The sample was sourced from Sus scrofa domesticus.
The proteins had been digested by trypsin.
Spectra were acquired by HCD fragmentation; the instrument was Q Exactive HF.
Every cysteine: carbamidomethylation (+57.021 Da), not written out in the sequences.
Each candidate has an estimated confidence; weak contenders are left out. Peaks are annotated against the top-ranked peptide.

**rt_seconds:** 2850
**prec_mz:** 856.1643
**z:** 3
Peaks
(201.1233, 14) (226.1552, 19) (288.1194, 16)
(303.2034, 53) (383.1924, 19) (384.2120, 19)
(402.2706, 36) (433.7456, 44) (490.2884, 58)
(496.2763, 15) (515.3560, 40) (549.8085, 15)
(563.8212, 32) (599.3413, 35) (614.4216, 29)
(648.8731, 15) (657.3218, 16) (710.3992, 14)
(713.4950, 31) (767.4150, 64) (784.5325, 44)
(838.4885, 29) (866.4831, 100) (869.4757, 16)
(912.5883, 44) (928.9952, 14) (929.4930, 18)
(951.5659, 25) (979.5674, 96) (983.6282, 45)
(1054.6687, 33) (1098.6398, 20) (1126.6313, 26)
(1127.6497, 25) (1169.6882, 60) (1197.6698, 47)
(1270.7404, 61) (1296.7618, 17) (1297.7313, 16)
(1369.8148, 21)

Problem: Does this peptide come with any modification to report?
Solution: Negative.

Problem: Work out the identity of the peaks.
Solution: y3 at 303.2034, y4 at 402.2706, y5 at 515.3560, y6 at 614.4216, y7 at 713.4950, y8 at 784.5325, y9 at 912.5883, y10 at 983.6282, y11 at 1054.6687, y12 at 1169.6882, y13 at 1270.7404, y14 at 1369.8148, b8 at 710.3992, b9 at 767.4150, b9++ at 384.2120, b10 at 866.4831, b10++ at 433.7456, b11 at 979.5674, b11++ at 490.2884, b12 at 1126.6313, b12++ at 563.8212, b13 at 1197.6698, b13++ at 599.3413, b14 at 1296.7618, b14++ at 648.8731, y24-H2O++ at 1098.6398, a10 at 838.4885, int VT at 201.1233, int TDA at 288.1194

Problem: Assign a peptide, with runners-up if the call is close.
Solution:
* VRPASAGAGVLFAVTDAAQAVVLVGVK - 0.99

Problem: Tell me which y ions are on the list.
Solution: y3, y4, y5, y6, y7, y8, y9, y10, y11, y12, y13 and y14.